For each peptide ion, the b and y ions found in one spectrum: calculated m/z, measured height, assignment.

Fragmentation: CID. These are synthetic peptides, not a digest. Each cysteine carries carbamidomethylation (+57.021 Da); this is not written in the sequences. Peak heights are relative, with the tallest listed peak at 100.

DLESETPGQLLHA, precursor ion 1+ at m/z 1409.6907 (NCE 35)
445.19 1 b4
453.28 7 y4
574.24 2 b5
581.34 3 y5
638.36 8 y6
675.28 9 b6
735.41 100 y7
772.34 1 b7
829.36 2 b8
836.46 31 y8
957.42 8 b9
965.51 5 y9
1052.54 35 y10
1070.50 15 b10
1181.58 4 y11
1183.58 13 b11
1294.66 16 y12
1320.64 13 b12

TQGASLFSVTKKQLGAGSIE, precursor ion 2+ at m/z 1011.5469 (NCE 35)
287.14 1 b3
348.18 2 y3
358.17 7 b4
405.20 2 y4
445.20 3 b5
476.24 6 y5
533.26 20 y6
558.29 7 b6
566.32 2 y11(2+)
646.34 22 y7
659.37 4 y13(2+)
705.36 8 b7
732.91 5 y14(2+)
745.42 14 b14(2+)
774.40 26 y8
789.45 5 y15(2+)
792.39 8 b8
832.96 30 y16(2+)
837.96 9 b17(2+)
868.48 13 y17(2+)
881.48 34 b18(2+)
891.46 13 b9
896.99 80 y18(2+)
902.49 60 y9
938.02 100 b19(2+)
992.50 4 b10
1030.59 30 y10
1120.60 16 b11
1131.64 85 y11
1230.71 35 y12
1248.69 39 b12
1317.74 93 y13
1376.75 27 b13
1464.81 45 y14
1489.84 58 b14
1546.86 13 b15
1577.89 9 y15
1617.90 6 b16
1664.92 10 y16
1674.92 1 b17
1735.96 1 y17
1761.95 1 b18
1792.98 6 y18

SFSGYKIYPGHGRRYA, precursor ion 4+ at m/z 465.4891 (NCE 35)
189.11 1 y4(3+)
205.11 1 y3(2+)
208.12 1 y5(3+)
235.11 5 b2
253.12 1 y2
253.81 1 y6(3+)
283.16 1 y4(2+)
305.16 2 y8(3+)
311.67 1 y5(2+)
322.14 1 b3
335.66 1 b6(2+)
359.52 1 y9(3+)
379.16 1 b4
380.20 1 y6(2+)
392.21 1 b7(2+)
397.21 1 y10(3+)
408.71 1 y7(2+)
432.21 1 b12(3+)
439.91 1 y11(3+)
457.24 10 y8(2+)
473.74 1 b8(2+)
484.25 1 b13(3+)
494.27 1 y12(3+)
513.27 7 y13(3+)
522.26 1 b9(2+)
538.77 3 y9(2+)
542.28 100 y14(3+)
591.31 4 y15(3+)
595.31 1 y10(2+)
619.30 1 b11(2+)
622.34 1 y5
647.81 1 b12(2+)
659.36 1 y11(2+)
670.32 1 b6
759.40 1 y6
769.40 1 y13(2+)
783.40 1 b7
803.92 1 b14(2+)
812.92 1 y14(2+)
816.42 1 y7
913.48 1 y8
946.47 1 b8

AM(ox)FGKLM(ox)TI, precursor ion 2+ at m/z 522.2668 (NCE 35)
219.08 31 b2
233.15 15 y2
276.14 1 b5(2+)
311.19 1 y5(2+)
332.68 1 b6(2+)
366.15 16 b3
380.18 3 y3
406.20 5 b7(2+)
413.23 1 y7(2+)
423.17 3 b4
456.72 40 b8(2+)
486.75 13 y8(2+)
493.27 5 y4
551.26 6 b5
621.36 3 y5
664.35 5 b6
678.39 30 y6
811.38 27 b7
825.45 100 y7
912.43 5 b8
972.49 1 y8